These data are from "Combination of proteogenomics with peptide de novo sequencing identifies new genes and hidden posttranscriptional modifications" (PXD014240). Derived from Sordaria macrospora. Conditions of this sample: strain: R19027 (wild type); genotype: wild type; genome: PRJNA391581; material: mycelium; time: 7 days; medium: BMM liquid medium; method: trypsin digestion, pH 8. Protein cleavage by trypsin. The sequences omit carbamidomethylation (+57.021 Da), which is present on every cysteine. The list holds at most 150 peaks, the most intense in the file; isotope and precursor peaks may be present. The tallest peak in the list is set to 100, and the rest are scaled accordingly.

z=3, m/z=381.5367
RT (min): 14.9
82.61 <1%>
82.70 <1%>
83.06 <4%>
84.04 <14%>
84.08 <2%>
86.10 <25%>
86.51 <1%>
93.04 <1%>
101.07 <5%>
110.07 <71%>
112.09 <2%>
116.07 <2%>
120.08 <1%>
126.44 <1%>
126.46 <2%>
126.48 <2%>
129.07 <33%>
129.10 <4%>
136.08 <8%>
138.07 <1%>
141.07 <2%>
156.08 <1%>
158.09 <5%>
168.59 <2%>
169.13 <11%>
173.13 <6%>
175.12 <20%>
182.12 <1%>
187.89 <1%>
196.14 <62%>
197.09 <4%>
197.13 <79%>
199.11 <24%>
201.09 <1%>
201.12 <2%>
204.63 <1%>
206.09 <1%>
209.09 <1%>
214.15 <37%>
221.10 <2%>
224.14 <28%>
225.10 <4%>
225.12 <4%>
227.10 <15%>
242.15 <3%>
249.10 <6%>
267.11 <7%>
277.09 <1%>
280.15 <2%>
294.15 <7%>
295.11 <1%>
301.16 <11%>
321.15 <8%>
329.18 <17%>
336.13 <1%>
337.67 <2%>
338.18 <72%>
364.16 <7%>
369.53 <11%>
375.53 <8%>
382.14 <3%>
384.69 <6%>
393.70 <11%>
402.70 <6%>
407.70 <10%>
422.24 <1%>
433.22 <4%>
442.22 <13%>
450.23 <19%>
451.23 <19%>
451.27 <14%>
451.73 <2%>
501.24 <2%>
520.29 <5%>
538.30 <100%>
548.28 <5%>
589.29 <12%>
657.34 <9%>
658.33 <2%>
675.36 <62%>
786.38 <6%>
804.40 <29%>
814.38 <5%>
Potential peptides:
1. QIPEHSLYR	0.99
PTMs: none; Chemical formula: C51H79N15O15; Calculated monoisotopic mass: 1141.5880 Da; Cleavages seen: 7 of 8; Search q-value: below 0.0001; Species: Sordaria macrospora; Neutral mass: 1141.588 Da
Ion assignments:
84.04: imm(E-H2O)
86.10: imm(L/I)
101.07: a1
110.07: imm(H)
112.09: imm(R-NH3)
136.08: imm(Y)
158.09: y1-NH3
173.13: int SL-CO
175.12: y1
199.11: int PE-CO
201.12: int SL
209.09: int PE-H2O
214.15: a2
224.14: b2-H2O
225.10: int HS
225.12: b2-NH3
227.10: int PE
242.15: b2
249.10: int EH-H2O
267.11: int EH
294.15: b5-H2O^2+
301.16: y7^3+
321.15: y2-NH3
329.18: y5-H2O^2+
337.67: b6-H2O^2+
338.18: y2
364.16: int PEH
375.53: parent-H2O^3+
393.70: y6-H2O^2+
402.70: y6^2+
442.22: y7-H2O^2+
450.23: b4-H2O
451.23: y7^2+
451.27: y3
520.29: y4-H2O
538.30: y4
657.34: y5-H2O
658.33: y5-NH3
675.36: y5
786.38: y6-H2O
804.40: y6